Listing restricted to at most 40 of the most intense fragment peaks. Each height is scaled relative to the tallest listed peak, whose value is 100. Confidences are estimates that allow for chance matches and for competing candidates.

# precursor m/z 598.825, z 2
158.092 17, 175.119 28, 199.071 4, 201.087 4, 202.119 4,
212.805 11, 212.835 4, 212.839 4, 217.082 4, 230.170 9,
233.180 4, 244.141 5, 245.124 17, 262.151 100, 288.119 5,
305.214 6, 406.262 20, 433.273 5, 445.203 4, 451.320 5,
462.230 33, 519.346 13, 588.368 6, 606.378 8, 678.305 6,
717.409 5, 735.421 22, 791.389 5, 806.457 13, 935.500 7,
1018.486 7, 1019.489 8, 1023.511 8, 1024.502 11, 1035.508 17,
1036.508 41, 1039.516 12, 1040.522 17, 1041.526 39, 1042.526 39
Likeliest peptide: (tmtpro)-TISEAESR, probability 0.99
Molecular formula: C43[13C]7H86N12[15N]2O19 | Calculated mass: 1195.6369 Da | Order taken from the database: none
Interpreted peaks:
158.092 17 <y1-NH3>, 175.119 28 <y1>, 199.071 4 <SE-H2O internal>, 201.087 4 <EA internal>, 202.119 4 <none>,
212.805 11 <none>, 212.835 4 <none>, 212.839 4 <none>, 217.082 4 <SE internal>, 230.170 9 <none>,
233.180 4 <none>, 244.141 5 <y2-H2O>, 245.124 17 <y2-NH3>, 262.151 100 <y2>, 288.119 5 <SEA internal>,
305.214 6 <whole tag>, 406.262 20 <b1>, 433.273 5 <none>, 445.203 4 <y4-NH3>, 451.320 5 <none>,
462.230 33 <y4>, 519.346 13 <b2>, 588.368 6 <b3-H2O>, 606.378 8 <b3>, 678.305 6 <y6>,
717.409 5 <b4-H2O>, 735.421 22 <b4>, 791.389 5 <y7>, 806.457 13 <b5>, 935.500 7 <b6>,
1018.486 7 <none>, 1019.489 8 <none>, 1023.511 8 <none>, 1024.502 11 <none>, 1035.508 17 <none>,
1036.508 41 <none>, 1039.516 12 <none>, 1040.522 17 <none>, 1041.526 39 <none>, 1042.526 39 <none>

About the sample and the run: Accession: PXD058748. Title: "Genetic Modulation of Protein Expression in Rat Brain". The sample comes from Rattus norvegicus. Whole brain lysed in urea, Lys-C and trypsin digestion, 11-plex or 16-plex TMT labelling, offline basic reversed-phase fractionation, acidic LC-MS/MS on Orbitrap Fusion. The sample: material: whole brain. The peptides come from proteins digested with trypsin. Instrument: Orbitrap Fusion (fragmentation by HCD).